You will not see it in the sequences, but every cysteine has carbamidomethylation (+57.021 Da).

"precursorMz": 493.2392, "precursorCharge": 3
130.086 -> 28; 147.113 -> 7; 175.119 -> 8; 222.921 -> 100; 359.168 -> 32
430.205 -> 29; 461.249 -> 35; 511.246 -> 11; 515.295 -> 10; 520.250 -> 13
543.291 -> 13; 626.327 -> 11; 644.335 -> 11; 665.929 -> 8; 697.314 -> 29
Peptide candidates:
#1 RSDAITHGSNYEK	99%
Formula: C61H96N20O23 | Calculated monoisotopic mass: 1476.6957 Da | Error: +0.0 ppm | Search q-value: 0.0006 | Protein match: Two pore calcium channel protein 1 (KK1_024771, A0A151SEX8) | Species: Cajanus cajan | Order not shown by the fragments: R1-D3, G8-N10, Y11-E12
Assignments:
130.086	y1-NH3
147.113	y1
359.168	b3
430.205	b4
511.246	b10-H2O^2
515.295	a5
520.250	b10^2
543.291	b5
626.327	b6-H2O
644.335	b6
697.314	y6

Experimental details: organism=Cajanus cajan. Sample conditions: material: leaf. The enzyme used for digestion was trypsin. Spectra from Q Exactive HF.